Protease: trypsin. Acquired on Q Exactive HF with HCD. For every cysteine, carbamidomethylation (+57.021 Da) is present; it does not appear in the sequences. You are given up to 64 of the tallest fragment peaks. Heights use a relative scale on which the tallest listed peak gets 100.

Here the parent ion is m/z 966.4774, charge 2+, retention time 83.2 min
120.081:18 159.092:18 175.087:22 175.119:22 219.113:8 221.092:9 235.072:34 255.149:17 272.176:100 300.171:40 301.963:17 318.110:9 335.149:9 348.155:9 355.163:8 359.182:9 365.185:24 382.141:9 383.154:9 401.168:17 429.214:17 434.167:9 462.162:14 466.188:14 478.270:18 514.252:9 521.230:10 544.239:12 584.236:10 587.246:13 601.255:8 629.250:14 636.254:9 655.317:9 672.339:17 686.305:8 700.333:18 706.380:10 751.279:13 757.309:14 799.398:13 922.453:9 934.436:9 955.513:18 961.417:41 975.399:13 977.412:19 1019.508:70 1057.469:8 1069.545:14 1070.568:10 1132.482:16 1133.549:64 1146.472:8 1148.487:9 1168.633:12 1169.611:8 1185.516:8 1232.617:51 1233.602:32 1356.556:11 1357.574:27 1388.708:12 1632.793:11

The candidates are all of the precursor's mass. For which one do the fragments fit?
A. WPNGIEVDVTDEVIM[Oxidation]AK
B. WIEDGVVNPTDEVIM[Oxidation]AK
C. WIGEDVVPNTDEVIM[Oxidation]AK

Result: B, WIEDGVVNPTDEVIM[Oxidation]AK.

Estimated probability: 99%
Peak annotations: {"Imm-W": 159.092, "a2": 272.176, "b2": 300.171, "y3-NH3": 348.155, "y3": 365.185, "int. EDGV": 401.168, "b3": 429.214, "y4": 478.270, "b4": 544.239, "a6": 672.339, "b6": 700.333, "y6": 706.380, "b7": 799.398, "y8": 922.453, "y9-CH4SO": 955.513, "y9": 1019.508, "y10": 1133.549, "y11": 1232.617, "y13": 1388.708, "y15": 1632.793}